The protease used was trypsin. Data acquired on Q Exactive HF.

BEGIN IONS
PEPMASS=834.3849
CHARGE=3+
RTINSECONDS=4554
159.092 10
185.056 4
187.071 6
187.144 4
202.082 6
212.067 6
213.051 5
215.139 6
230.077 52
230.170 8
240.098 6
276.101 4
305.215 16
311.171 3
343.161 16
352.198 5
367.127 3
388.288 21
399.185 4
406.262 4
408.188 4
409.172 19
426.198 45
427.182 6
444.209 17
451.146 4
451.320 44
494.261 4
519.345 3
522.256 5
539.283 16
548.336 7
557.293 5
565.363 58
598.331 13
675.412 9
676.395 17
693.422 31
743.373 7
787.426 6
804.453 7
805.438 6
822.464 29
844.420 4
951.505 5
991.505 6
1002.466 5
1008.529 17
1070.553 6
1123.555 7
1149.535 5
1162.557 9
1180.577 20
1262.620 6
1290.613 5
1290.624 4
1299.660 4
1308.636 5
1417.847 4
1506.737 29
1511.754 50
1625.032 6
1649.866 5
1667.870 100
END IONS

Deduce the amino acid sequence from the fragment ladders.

Precursor m/z 834.3849 at 3+ works out to 2500.133 Da neutral mass.

y fragments, read from the C-terminus, starting with one water and one proton (19.018):
y1 451.320: +432.302 = K(+304.21)
y2 565.363: +114.043 = N
y3 693.422: +128.059 = Q
y4 822.464: +129.042 = E
y5 951.505: +129.041 = E
y6 1008.529: +57.024 = G
y7 1123.555: +115.026 = D
y8 1180.577: +57.022 = G
y9 1308.636: +128.059 = Q
Remaining mass between the last y ion and MH+: 1192.50 = an unassigned stretch

b ions: N-terminus first, starting mass one proton (1.007):
b2 230.077: +229.070 = a gap that fits D + N (order open)
b3 343.161: +113.084 = L/I
b4 444.209: +101.048 = T
b5 557.293: +113.084 = L/I
b6 743.373: +186.080 = W
b7 844.420: +101.047 = T

The complement of y 1308.636 lies 349.09 from b 844.420: an unassigned stretch

Result: [229.070]LTLWT[349.09]QGDGEEQNK(tmtpro), incomplete where a mass is shown. I and L are not distinguished.

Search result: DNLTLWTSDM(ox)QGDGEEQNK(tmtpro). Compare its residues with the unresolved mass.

The gap of 229.070 is DN, calculated 229.070.
The gap of 349.09 is SDM(ox), calculated 349.094.
Its calculated mass is 2500.135 Da, and the precursor gives 2500.133.

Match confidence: confident, 99%
Fragment assignments: 159.092: imm(W) | 187.071: int GE | 187.144: int LT-CO | 202.082: a2 | 212.067: b2-H2O | 213.051: b2-NH3 | 215.139: int LT | 230.077: b2 | 276.101: int M(ox)Q | 305.215: tag ion | 343.161: b3 | 426.198: b4-H2O | 427.182: b4-NH3 | 444.209: b4 | 451.320: y1 | 539.283: b5-H2O | 548.336: y2-NH3 | 557.293: b5 | 565.363: y2 | 675.412: y3-H2O | 676.395: y3-NH3 | 693.422: y3 | 743.373: b6 | 804.453: y4-H2O | 805.438: y4-NH3 | 822.464: y4 | 844.420: b7 | 951.505: y5 | 991.505: y6-NH3 | 1008.529: y6 | 1123.555: y7 | 1162.557: y8-H2O | 1180.577: y8 | 1290.624: y9-H2O | 1308.636: y9